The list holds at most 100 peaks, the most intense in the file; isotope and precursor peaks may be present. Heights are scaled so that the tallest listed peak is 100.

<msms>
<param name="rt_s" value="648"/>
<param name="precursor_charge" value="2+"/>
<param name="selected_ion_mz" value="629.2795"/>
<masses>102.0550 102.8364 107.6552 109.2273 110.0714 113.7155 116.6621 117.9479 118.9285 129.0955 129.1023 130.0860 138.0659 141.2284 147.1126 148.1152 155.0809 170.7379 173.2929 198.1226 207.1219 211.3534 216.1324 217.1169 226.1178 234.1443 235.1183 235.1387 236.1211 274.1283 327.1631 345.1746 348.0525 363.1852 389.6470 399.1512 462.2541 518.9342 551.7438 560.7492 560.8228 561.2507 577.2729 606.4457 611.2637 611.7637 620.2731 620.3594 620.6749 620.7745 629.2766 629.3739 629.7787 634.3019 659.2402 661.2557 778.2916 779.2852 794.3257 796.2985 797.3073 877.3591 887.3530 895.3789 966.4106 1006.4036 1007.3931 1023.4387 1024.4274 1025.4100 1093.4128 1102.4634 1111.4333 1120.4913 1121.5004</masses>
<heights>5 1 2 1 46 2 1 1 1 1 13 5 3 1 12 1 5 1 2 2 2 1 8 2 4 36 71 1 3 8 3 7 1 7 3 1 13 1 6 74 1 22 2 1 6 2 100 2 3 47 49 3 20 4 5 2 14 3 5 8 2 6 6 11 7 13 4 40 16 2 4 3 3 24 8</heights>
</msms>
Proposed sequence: HPGATC(cam)GDVESK
Match confidence: near certain, 99%
Monoisotopic mass: 1256.5456 Da | Mass error: -0.9 ppm | Bonds covered: 10 of 11 | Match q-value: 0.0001 | Residues whose order the peaks leave open: A4-T5
Peak annotations: 620.2731: prec-H2O++, 560.7492: y11++, 235.1183: b2, 629.2766: prec++, 620.7745: prec-H2O++ isotope, 110.0714: imm H, 1023.4387: y10, 234.1443: y2, 1120.4913: y11, 561.2507: y11++ isotope, 629.7787: prec++ isotope, 1024.4274: b10, 778.2916: b8-H2O, 129.1023: y1-H2O, 462.2541: y4, 1006.4036: b10-H2O, 147.1126: y1, 895.3789: b9, 796.2985: b8, 1121.5004: y11 isotope, 216.1324: y2-H2O, 274.1283: b3-H2O, 966.4106: y9, 363.1852: y3, 345.1746: y3-H2O, 877.3591: b9-H2O, 551.7438: y11-H2O++, 155.0809: int PG, 102.0550: imm E, 130.0860: y1-NH3, 794.3257: y7, 226.1178: int PGA, 634.3019: y6, 389.6470: b8-H2O++, 236.1211: b2 isotope, 1102.4634: y11-H2O, 1111.4333: b11, 327.1631: int PGAT, 797.3073: b8 isotope, 217.1169: y2-NH3, 207.1219: a2, 577.2729: y5, 148.1152: y1 isotope

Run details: Species of origin: Marchantia polymorpha. The sample: run type: fraction series; material: thallus with rhizoids; pooled conditions: Tak-1, Tak-2, Mpfer-1, Mpmri-1; extract: strong cation exchange fractionation; fraction: SCX fraction 7. The protein sample was treated with trypsin for digestion. Acquisition details: instrument Q Exactive Plus, fragmentation HCD.